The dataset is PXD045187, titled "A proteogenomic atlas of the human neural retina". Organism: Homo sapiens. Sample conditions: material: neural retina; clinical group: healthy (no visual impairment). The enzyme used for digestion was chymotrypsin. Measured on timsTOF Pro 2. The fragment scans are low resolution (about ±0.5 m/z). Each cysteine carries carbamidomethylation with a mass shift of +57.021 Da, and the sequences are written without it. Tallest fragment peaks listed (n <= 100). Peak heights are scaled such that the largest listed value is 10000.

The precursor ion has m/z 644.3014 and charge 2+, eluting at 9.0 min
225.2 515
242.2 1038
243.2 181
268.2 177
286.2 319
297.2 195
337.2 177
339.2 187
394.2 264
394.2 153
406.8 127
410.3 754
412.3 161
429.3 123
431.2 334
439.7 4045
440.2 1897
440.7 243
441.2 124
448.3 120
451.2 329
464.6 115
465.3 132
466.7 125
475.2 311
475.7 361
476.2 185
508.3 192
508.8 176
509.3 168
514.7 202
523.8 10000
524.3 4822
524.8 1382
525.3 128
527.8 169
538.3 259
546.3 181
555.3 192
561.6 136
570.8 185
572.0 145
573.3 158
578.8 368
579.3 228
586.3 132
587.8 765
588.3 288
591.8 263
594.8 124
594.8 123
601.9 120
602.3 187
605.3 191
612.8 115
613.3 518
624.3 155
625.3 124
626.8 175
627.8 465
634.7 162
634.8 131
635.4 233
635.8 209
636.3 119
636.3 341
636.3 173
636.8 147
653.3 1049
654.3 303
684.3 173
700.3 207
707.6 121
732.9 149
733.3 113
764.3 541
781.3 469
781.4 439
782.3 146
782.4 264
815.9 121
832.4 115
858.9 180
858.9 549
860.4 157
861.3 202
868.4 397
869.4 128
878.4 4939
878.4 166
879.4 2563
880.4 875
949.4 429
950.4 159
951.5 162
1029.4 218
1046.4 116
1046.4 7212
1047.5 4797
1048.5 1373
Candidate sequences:
1) SNHANEKVEM[Oxidation]L: 95%
Chemical formula: C52H86N16O20S; Precursor mass error: -3.3 ppm; Share of listed intensity explained: 27%; Protein's organism: Homo sapiens; Order not shown by the fragments: S1-H3, V8-L11
Peak identities:
ion	m/z
y7+	878.4
b5+	524.3
y7++	439.7
b6+	653.3
b4+	410.3
b7+	781.3
y8+	949.4
y8++	475.2
b6+ 13C	654.3
y7-NH3+	861.3
y8+ 13C	950.4